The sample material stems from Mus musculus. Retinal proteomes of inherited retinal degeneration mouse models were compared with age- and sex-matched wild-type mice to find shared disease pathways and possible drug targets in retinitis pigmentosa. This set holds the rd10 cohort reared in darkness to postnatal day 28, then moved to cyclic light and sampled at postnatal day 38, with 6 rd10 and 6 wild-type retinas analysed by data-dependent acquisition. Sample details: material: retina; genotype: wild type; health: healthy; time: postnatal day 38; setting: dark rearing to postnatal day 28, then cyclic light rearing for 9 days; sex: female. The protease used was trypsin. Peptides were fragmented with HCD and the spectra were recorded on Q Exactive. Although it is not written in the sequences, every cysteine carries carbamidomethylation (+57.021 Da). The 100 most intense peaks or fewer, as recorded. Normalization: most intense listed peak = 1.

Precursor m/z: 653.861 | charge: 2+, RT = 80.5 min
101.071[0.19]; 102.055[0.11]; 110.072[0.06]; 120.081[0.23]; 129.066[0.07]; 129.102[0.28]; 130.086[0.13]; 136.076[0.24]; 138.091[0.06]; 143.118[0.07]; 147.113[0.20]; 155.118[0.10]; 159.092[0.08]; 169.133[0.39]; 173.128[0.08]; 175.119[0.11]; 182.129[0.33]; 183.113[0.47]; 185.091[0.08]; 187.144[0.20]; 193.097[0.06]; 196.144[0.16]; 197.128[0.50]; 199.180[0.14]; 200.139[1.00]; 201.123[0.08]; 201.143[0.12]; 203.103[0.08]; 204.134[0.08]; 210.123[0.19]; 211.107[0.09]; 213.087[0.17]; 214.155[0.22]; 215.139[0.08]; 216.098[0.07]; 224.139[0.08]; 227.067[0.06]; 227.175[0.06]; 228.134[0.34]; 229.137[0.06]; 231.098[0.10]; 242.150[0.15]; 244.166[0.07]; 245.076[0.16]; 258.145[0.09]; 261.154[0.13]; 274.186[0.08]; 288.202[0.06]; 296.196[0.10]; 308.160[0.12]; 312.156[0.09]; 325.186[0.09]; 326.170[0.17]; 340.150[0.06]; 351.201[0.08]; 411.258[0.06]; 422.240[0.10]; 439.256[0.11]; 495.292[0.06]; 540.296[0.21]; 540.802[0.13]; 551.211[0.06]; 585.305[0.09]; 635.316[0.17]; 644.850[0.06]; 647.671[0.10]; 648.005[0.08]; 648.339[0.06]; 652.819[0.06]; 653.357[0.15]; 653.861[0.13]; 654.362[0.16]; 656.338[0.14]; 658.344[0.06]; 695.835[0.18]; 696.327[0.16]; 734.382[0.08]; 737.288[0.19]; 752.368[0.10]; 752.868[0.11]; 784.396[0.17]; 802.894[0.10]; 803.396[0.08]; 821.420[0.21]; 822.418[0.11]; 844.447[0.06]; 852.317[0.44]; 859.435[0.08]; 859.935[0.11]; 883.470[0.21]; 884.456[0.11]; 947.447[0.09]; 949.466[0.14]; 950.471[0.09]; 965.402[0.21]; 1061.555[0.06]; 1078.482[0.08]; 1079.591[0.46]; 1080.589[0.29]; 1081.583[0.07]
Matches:
* QVPVVQAYAFGK (99%)
Modified residues: none
Calculated monoisotopic mass: 1305.7081 Da
Intensity explained: 40%
Cleavages seen: 10 of 11
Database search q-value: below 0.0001
Residues whose order the peaks leave open: Q1-V2
Fragment matches: 147.11 [y1]; 204.13 [y2]; 351.20 [y3]; 422.24 [y4]; 585.31 [y5]; 656.34 [y6]; 784.40 [y7]; 883.47 [y8]; 1079.59 [y10]; 540.30 [y10++]; 228.13 [b2]; 325.19 [b3]; 129.10 [y1-H2O]; 130.09 [y1-NH3]; 210.12 [b2-H2O]; 211.11 [b2-NH3]; 308.16 [b3-NH3]; 101.07 [a1]; 200.14 [a2]; 644.85 [precursor-H2O++]; 653.86 [precursor++]; 296.20 [internal VPV]; 495.29 [internal PVVQA]; 120.08 [imm F]; 136.08 [imm Y]; 201.14 [a2 isotope]; 229.14 [b2 isotope]; 540.80 [y10++ isotope]; 654.36 [precursor++ isotope]; 1080.59 [y10 isotope]; 1081.58 [y10 2nd isotope]